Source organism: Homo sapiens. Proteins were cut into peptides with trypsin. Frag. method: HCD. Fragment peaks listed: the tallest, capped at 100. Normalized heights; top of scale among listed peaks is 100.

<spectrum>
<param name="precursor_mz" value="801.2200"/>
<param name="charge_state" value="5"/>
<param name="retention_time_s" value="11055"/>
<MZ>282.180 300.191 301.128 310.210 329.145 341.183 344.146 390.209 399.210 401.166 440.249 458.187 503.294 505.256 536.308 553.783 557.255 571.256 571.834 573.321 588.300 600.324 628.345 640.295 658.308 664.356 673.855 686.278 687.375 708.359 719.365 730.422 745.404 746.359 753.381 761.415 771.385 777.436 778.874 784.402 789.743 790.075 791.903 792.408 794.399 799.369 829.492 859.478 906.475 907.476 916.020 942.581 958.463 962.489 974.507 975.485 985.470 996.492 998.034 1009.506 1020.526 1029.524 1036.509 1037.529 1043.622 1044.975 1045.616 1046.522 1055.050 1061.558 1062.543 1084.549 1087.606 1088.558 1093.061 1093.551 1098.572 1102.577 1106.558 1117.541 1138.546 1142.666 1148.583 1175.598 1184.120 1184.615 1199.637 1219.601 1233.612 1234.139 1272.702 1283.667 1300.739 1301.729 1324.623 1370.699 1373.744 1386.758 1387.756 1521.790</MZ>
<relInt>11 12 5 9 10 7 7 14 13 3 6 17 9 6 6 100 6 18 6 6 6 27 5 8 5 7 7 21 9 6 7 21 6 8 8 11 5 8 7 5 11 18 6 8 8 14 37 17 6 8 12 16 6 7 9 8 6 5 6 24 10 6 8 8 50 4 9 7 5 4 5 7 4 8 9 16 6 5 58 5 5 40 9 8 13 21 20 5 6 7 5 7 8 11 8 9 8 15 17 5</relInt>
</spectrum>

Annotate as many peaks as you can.
* 399.210 = y3 +HSR
* 571.256 = y5 +GD
* 686.278 = y6 +N[Deamidated]
* 799.369 = y7 +I
* 1009.506 = y9 +PI
* 505.256 = y9++
* 1106.558 = y10 +P
* 553.783 = y10++
* 1324.623 = y12 +SM
* 719.365 = y13++ +L
* 301.128 = b2 +HY
* 664.356 = b5 +LHI
* 777.436 = b6 +I
* 906.475 = b7 +E
* 1020.526 = b8 +N
* 761.415 = b12++
* 859.478 = b14++ +PV
* 573.321 = b14+++
* 916.020 = b15++ +I
* 1055.050 = b17++ +YD
* 1098.572 = b18++ +S
* 1184.120 = b20++ +NG
* 789.743 = b20+++
* 1088.558 = y10-H2O
* 1219.601 = y11-H2O
* 996.492 = y19-NH3++
* 1370.699 = y25-NH3++
* 1175.598 = b20-NH3++
* 282.180 = VLS-H2O internal
* 300.191 = VLS internal
* 310.210 = PVI internal
* 401.166 = IN[Deamidated]GD internal
* 536.308 = PPIIN[Deamidated] internal
* 588.300 = PVIYD internal
* 790.075 = b20+++ 13C
* 1184.615 = b20++ 13C

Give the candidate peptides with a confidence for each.
  HYLHIIENKPLYPVIYDSNGVVLSMPPIIN[Deamidated]GDHSR (confident, 99%)